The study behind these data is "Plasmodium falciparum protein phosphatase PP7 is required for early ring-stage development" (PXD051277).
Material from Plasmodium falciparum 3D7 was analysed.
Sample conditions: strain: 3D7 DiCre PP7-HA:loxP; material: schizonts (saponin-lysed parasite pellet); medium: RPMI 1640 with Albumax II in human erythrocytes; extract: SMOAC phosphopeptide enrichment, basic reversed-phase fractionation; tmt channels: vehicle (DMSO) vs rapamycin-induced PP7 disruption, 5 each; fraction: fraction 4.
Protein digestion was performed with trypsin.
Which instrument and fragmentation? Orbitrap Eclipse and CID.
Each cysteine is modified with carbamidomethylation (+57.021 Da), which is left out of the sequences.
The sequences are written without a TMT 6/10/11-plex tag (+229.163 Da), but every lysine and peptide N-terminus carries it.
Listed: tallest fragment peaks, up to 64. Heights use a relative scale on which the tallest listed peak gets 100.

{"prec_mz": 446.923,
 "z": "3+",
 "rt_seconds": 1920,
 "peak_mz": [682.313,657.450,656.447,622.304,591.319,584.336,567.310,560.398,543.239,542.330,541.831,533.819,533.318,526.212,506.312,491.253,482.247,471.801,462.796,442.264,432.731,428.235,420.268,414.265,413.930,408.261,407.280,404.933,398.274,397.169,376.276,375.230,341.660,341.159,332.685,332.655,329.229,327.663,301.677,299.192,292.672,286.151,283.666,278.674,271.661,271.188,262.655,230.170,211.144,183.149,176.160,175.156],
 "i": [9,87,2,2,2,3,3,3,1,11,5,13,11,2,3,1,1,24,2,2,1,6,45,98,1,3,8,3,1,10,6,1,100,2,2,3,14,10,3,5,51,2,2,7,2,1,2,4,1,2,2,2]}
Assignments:
ion	m/z
b3²⁺	341.660
parent-H3PO4³⁺	414.265
y4	657.450
b3-H3PO4²⁺	292.672
y6²⁺	471.801
y4²⁺	329.229
b1	397.169
b3	682.313
y5²⁺	407.280
y1	376.276
b2-H3PO4	428.235
intact tag	230.170
b3-H3PO4	584.336
b3-H2O²⁺	332.655
y3	560.398
b2	526.212
internal-PI-CO	183.149
y6-H2O²⁺	462.796
internal-ER	286.151
internal-PI	211.144
b6²⁺	482.247
ID: S(ph)ERPIAK
Reliability: very high
Modified residues: phosphorylation on S1 | Molecular formula: C50[13C]8H102N13[15N]2O18P | Calculated mass: 1337.7474 Da | Intensity explained: 75% | Bonds covered: 5 of 6 | Protein match: Uncharacterized protein (PF3D7_0913800, Q8I314) | Position in protein: 53-59 | Species: Plasmodium falciparum | Measured neutral mass: 1337.747 Da | Order not shown by the fragments: I5-A6